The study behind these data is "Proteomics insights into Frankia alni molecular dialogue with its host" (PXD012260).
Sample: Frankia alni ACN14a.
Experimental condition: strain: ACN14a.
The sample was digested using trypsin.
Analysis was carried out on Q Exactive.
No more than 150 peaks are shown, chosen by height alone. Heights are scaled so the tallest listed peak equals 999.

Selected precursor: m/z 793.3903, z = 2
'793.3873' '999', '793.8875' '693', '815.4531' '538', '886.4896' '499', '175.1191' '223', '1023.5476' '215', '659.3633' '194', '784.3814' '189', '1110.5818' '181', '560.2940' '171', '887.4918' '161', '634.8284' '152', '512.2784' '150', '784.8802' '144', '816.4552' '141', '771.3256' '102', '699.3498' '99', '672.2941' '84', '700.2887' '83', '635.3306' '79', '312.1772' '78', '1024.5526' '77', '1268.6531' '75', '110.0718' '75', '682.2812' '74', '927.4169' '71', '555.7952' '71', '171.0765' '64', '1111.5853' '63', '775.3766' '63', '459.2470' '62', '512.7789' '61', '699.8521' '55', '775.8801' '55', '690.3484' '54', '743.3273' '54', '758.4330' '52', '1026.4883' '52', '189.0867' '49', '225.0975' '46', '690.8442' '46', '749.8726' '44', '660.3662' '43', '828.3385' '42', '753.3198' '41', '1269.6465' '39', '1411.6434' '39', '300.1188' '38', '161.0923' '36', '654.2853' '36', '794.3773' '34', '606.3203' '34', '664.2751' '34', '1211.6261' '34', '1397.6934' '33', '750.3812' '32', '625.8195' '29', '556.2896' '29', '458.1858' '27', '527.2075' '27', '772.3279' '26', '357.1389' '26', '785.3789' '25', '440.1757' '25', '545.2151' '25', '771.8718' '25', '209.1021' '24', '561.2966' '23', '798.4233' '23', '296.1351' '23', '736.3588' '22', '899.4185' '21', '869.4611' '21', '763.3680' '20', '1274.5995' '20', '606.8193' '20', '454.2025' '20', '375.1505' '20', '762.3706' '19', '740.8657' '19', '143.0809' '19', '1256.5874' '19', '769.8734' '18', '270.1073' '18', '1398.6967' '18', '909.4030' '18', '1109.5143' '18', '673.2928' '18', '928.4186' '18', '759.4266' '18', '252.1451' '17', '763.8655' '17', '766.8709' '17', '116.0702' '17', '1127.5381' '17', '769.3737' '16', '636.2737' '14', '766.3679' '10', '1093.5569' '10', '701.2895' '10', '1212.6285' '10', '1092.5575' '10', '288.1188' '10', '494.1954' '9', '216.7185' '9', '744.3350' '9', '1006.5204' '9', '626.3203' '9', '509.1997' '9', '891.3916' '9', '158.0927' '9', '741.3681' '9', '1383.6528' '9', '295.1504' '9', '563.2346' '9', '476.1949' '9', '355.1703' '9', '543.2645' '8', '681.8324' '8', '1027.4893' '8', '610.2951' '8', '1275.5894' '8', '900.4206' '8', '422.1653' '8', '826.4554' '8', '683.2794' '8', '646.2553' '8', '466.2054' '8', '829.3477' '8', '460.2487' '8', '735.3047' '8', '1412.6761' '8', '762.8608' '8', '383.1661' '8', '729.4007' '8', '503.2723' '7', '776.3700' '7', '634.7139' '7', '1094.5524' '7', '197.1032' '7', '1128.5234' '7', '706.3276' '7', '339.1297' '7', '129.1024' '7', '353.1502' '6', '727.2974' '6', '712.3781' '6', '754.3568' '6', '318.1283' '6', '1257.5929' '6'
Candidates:
1) STEGTSHAGVVTFHR [99%]
Modified residues: none
Calculated monoisotopic mass: 1584.7645 Da
Error: +1.0 ppm
Share of listed intensity explained: 89%
Bond coverage: 14 of 14
Species: Frankia alni
Annotated peaks: 793.3873: precursor^2, 793.8875: precursor^2 M+1, 815.4531: y7, 886.4896: y8, 175.1191: y1, 1023.5476: y9, 659.3633: y5, 784.3814: precursor-H2O^2, 1110.5818: y10, 560.2940: y4, 887.4918: y8 M+1, 634.8284: y12^2, 512.2784: y9^2, 784.8802: precursor-H2O^2 M+1, 816.4552: y7 M+1, 771.3256: b8, 699.3498: y13^2, 672.2941: a7, 700.2887: b7, 635.3306: y12^2 M+1, 312.1772: y2, 1024.5526: y9 M+1, 1268.6531: y12, 110.0718: H immonium, 682.2812: b7-H2O, 927.4169: b10, 555.7952: y10^2, 171.0765: b2-H2O, 1111.5853: y10 M+1, 459.2470: y3, 512.7789: y9^2 M+1, 699.8521: y13^2 M+1, 690.3484: y13-H2O^2, 743.3273: a8, 758.4330: y6, 1026.4883: b11, 189.0867: b2, 225.0975: int SH, 690.8442: y13-H2O^2 M+1, 749.8726: y14^2, 660.3662: y5 M+1, 753.3198: b8-H2O, 1269.6465: y12 M+1, 300.1188: b3-H2O, 161.0923: a2, 606.3203: y11^2, 1211.6261: y11, 1397.6934: y13, 750.3812: y14^2 M+1, 625.8195: y12-H2O^2, 458.1858: b5-H2O, 772.3279: b8 M+1, 357.1389: b4-H2O, 785.3789: precursor-H2O^2 M+2, 545.2151: b6-H2O, 209.1021: int HA, 561.2966: y4 M+1, 798.4233: y7-NH3, 296.1351: int SHA, 899.4185: a10, 869.4611: y8-NH3, 1274.5995: b13, 606.8193: y11^2 M+1, 375.1505: b4, 740.8657: y14-H2O^2, 1256.5874: b13-H2O, 270.1073: int TEG-H2O, 1398.6967: y13 M+1, 909.4030: b10-H2O, 1109.5143: b12-H2O, 673.2928: a7 M+1, 928.4186: b10 M+1, 1127.5381: b12, 1093.5569: y10-NH3, 701.2895: b7 M+1, 1212.6285: y11 M+1, 288.1188: int TEG, 744.3350: a8 M+1, 1006.5204: y9-NH3, 626.3203: y12-H2O^2 M+1, 158.0927: y1-NH3, 741.3681: y14-H2O^2 M+1, 295.1504: y2-NH3, 563.2346: b6, 476.1949: b5, 543.2645: y4-NH3, 1027.4893: b11 M+1, 900.4206: a10 M+1, 683.2794: b7-H2O M+1, 460.2487: y3 M+1, 383.1661: int GTSH, 503.2723: y9-H2O^2, 1094.5524: y10-NH3 M+1, 197.1032: int SH-CO, 706.3276: b14^2, 318.1283: b3, 1257.5929: b13-H2O M+1